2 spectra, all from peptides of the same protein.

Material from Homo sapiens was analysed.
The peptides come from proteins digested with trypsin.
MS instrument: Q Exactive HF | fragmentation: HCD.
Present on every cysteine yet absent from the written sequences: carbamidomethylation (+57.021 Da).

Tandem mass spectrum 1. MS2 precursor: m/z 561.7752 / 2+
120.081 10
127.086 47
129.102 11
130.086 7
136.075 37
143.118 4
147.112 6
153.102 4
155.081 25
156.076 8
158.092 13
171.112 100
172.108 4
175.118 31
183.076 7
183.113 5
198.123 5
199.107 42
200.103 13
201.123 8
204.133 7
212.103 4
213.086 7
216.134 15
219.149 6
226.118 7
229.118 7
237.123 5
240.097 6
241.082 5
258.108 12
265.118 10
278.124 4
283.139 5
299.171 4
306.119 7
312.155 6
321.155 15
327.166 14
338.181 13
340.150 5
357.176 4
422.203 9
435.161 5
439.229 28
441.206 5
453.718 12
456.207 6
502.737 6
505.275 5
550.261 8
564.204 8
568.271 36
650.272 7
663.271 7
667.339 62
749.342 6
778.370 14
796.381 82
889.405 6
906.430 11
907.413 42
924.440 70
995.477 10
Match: [Delta:H(2)C(2)]-TAQEVETYR
Confidence: fairly confident, 85%
Alternative assignments: -
Marked peaks:
- y1, 175.118
- y2, 338.181
- y3, 439.229
- y4, 568.271
- y5, 667.339
- y6, 796.381
- y7, 924.440
- y8, 995.477
- b2, 199.107
- b3, 327.166
- b4, 456.207
- y1-NH3, 158.092
- y2-NH3, 321.155
- y3-NH3, 422.203
- y4-H2O, 550.261
- y6-H2O, 778.370
- y7-H2O, 906.430
- y7-NH3, 907.413
- y7-H2O^2+, 453.718
- a2, 171.112
- a3, 299.171
- internal AQ-CO, 172.108
- internal AQ, 200.103
- internal EV-CO, 201.123
- internal EV, 229.118
- internal TY-CO, 237.123
- internal QE-H2O, 240.097
- internal QE, 258.108
- internal TY, 265.118
- internal QEV, 357.176
- imm Y, 136.075

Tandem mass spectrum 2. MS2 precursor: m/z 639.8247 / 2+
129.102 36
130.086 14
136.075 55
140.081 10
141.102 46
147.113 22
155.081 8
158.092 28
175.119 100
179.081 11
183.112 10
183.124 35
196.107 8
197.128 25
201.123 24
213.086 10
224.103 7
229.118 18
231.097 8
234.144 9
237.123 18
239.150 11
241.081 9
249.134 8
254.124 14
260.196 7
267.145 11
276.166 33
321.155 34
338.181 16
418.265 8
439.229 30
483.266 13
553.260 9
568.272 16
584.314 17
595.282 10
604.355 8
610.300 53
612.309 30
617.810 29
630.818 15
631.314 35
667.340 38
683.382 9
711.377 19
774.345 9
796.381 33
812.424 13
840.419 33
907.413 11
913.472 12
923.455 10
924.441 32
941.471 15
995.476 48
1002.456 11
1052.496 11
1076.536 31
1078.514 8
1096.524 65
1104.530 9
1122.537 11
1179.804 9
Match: [Delta:H(2)C(2)]-RTAQEVETYR
Confidence: fairly confident, 90%
Alternative assignments: -
Marked peaks:
- y1, 175.119
- y2, 338.181
- y3, 439.229
- y4, 568.272
- y5, 667.340
- y6, 796.381
- y7, 924.441
- y8, 995.476
- y9, 1096.524
- b1, 183.124
- b4, 483.266
- b5, 612.309
- b6, 711.377
- b7, 840.419
- b8, 941.471
- b9, 1104.530
- y1-NH3, 158.092
- y2-NH3, 321.155
- y7-NH3, 907.413
- y9-H2O, 1078.514
- b2-NH3, 267.145
- b5-NH3, 595.282
- b8-H2O, 923.455
- a5, 584.314
- a6, 683.382
- a7, 812.424
- a8, 913.472
- a9, 1076.536
- precursor-H2O^2+, 630.818
- precursor-NH3^2+, 631.314
- internal EV-CO, 201.123
- internal ET-H2O, 213.086
- internal EV, 229.118
- internal ET, 231.097
- imm Y, 136.075

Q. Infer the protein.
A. Probable ATP-dependent RNA helicase DDX5 (DDX5, P17844).

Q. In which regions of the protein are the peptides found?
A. RTAQEVETYR (68-77), TAQEVETYR (69-77).

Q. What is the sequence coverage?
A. The covered part amounts to 10 of 614 residues (2%).